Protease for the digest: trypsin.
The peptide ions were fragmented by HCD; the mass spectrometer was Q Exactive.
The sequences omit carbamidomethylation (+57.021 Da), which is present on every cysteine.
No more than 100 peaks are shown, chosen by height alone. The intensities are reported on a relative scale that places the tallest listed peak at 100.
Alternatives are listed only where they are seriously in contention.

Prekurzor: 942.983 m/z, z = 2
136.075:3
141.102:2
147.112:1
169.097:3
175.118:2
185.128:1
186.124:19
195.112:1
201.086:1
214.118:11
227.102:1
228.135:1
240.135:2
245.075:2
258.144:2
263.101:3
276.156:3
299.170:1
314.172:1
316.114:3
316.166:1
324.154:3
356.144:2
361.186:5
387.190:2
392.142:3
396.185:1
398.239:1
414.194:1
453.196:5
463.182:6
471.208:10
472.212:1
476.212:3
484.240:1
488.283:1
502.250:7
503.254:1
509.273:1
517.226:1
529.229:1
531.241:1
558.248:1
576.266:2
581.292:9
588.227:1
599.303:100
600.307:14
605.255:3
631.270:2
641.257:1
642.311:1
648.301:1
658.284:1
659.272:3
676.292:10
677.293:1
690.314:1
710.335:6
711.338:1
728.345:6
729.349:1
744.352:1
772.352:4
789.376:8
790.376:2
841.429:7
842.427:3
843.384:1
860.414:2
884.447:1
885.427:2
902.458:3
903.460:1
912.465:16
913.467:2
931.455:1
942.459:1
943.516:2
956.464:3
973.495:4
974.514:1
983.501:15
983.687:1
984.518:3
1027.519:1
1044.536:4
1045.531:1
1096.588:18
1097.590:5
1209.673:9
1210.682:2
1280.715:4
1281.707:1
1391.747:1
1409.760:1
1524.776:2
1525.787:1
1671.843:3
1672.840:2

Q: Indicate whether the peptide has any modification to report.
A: Negative.

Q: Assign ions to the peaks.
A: y1 = 147.112; y2 = 276.156; y4 = 502.250; y5 = 599.303; y6 = 728.345; y7 = 841.429; y8 = 912.465; y9 = 983.501; y10 = 1096.588; y11 = 1209.673; y12 = 1280.715; y13 = 1409.760; y14 = 1524.776; y15 = 1671.843; b2 = 214.118; b3 = 361.186; b4 = 476.212; b5 = 605.255; b6 = 676.292; b7 = 789.376; b8 = 902.458; b9 = 973.495; b10 = 1044.536; y2-H2O = 258.144; y3-H2O = 387.190; y4-H2O = 484.240; y5-H2O = 581.292; y6-H2O = 710.335; y13-H2O = 1391.747; b5-NH3 = 588.227; b6-H2O = 658.284; b6-NH3 = 659.272; b7-NH3 = 772.352; b8-H2O = 884.447; b8-NH3 = 885.427; b9-NH3 = 956.464; a2 = 186.124; a6 = 648.301; internal AI = 185.128; internal PP = 195.112; internal EA = 201.086; internal EP = 227.102; internal DE = 245.075; internal FD = 263.101; internal EAI = 314.172; internal DEA = 316.114; internal EPP = 324.154; internal PEE = 356.144; internal FDE = 392.142; internal EPPE = 453.196; internal FDEA = 463.182; y4 isotope = 503.254; y5 isotope = 600.307; b6 isotope = 677.293; y6-H2O isotope = 711.338; y6 isotope = 729.349; b7 isotope = 790.376; y7 isotope = 842.427; b8 isotope = 903.460; y8 isotope = 913.467; b10 isotope = 1045.531; y10 isotope = 1097.590; y11 isotope = 1210.682; y14 isotope = 1525.787; y15 isotope = 1672.840

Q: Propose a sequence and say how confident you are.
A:
1. NVFDEAILAALEPPEEK, probability 99%

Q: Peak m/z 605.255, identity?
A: The peak at m/z 605.255 comes from b5, that is, the first 5 residues (NVFDE), charge 1+.

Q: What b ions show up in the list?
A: b2, b3, b4, b5, b6, b7, b8, b9 and b10.

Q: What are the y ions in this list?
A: y1, y2, y4, y5, y6, y7, y8, y9, y10, y11, y12, y13, y14 and y15.